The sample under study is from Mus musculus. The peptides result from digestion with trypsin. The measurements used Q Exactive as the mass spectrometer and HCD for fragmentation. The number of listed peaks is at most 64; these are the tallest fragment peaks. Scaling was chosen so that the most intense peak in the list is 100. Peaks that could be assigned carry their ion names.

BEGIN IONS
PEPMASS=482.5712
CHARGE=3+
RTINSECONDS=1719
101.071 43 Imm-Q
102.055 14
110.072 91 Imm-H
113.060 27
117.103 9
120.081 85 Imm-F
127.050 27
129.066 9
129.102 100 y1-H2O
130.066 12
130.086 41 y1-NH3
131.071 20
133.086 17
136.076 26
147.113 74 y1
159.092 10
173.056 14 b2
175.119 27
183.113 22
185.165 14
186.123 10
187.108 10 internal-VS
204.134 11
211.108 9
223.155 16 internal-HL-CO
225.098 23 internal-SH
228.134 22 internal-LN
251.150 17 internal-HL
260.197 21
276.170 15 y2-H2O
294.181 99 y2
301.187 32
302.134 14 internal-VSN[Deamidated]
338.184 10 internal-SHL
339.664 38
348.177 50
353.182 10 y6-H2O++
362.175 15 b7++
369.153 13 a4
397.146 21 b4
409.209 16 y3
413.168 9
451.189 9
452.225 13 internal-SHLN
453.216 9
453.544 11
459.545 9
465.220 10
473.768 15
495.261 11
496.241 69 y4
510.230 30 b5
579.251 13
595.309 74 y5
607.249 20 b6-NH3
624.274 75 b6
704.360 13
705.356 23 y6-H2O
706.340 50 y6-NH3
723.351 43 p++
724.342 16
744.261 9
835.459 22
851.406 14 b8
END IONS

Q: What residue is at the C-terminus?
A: Lysine, i.e. K.

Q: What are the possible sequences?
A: GDSHLNVQVSN[Deamidated]FK, probability 99%

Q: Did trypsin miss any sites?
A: No.

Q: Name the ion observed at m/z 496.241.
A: m/z 496.241 is identified as y4, representing the last 4 residues (SNFK), charge 1+.

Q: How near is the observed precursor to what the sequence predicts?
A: Theory gives m/z 482.5722; the error is then -2.0 ppm.